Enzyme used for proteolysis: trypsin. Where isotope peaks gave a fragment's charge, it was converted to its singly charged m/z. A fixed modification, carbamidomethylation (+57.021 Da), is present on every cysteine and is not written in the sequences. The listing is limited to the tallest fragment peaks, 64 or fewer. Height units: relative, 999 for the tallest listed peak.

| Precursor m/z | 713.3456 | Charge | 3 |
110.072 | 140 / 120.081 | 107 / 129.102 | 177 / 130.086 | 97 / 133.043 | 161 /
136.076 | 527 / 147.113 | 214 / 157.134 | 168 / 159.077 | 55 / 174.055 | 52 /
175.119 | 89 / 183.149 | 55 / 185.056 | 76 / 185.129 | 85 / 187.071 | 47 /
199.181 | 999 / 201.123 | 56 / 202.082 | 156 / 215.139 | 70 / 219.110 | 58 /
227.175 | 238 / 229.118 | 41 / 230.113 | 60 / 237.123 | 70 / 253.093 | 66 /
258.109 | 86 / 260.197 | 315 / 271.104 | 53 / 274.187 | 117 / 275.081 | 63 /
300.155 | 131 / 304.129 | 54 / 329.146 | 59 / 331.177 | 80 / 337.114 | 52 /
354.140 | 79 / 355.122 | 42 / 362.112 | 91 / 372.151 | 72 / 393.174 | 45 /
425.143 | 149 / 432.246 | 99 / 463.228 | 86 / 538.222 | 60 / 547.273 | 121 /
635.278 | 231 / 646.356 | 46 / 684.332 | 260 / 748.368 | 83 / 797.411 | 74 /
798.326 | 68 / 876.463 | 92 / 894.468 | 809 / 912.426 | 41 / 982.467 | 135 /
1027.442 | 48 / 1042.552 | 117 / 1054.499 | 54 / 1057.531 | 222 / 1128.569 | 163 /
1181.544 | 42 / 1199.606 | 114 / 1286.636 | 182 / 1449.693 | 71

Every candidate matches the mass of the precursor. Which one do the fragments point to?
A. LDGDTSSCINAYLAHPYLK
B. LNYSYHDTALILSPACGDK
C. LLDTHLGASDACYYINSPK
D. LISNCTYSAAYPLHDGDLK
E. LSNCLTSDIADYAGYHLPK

Option D.

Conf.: 99%
Peak annotations:
147.113  y(1)
260.197  y(2)
432.246  y(4)
547.273  y(5)
684.332  y(6)
797.411  y(7)
894.468  y(8)
1057.531  y(9)
1128.569  y(10)
1199.606  y(11)
1286.636  y(12)
1449.693  y(13)
227.175  b(2)
129.102  y(1)-H2O
130.086  y(1)-NH3
876.463  y(8)-H2O
199.181  a(2)
159.077  int(SA)
201.123  int(IS)
202.082  int(SN)
229.118  int(DL)
230.113  int(SAA)
253.093  int(HD)
275.081  int(NC)
362.112  int(SNC)
393.174  int(YSAA)
425.143  int(CTY)
463.228  int(PLHD)
635.278  int(PLHDGD)
110.072  imm H
133.043  imm C(cam)
136.076  imm Y